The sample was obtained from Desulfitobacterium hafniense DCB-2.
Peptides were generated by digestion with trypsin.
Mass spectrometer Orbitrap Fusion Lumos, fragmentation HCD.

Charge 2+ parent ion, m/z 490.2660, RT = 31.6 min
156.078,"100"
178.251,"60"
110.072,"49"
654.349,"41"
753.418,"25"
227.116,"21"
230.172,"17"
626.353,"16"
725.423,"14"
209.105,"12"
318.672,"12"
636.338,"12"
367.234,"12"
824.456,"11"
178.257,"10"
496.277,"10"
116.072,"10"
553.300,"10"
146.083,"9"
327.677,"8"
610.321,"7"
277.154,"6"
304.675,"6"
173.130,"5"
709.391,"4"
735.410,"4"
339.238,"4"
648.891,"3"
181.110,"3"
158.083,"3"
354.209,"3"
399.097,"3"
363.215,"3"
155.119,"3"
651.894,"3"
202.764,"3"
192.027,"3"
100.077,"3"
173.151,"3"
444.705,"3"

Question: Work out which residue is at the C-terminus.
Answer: Residue: histidine (H).

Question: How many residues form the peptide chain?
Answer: Peptide length = 7 residues.

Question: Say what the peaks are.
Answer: 110.072 = imm H; 156.078 = y1+; 209.105 = y2-H2O+; 227.116 = y2+; 230.172 = tag ion; 318.672 = b4-H2O++; 327.677 = b4++; 339.238 = a1+; 367.234 = b1+; 496.277 = b2+; 553.300 = b3+; 626.353 = a4+; 636.338 = b4-H2O+; 654.349 = b4+; 725.423 = a5+; 735.410 = b5-H2O+; 753.418 = b5+; 824.456 = b6+

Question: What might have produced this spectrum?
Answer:
1. [TMT6plex]-HEGTVAH, almost certain, 99%

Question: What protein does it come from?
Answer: DEAD/DEAH box helicase domain protein (Dhaf_0631, B8FV51), residues 1509 to 1515.

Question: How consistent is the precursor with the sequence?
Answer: +9.0 ppm, based on a calculated m/z of 490.2616.

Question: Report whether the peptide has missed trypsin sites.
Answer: None were missed.

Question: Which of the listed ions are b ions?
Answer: b1, b2, b3, b4, b5 and b6.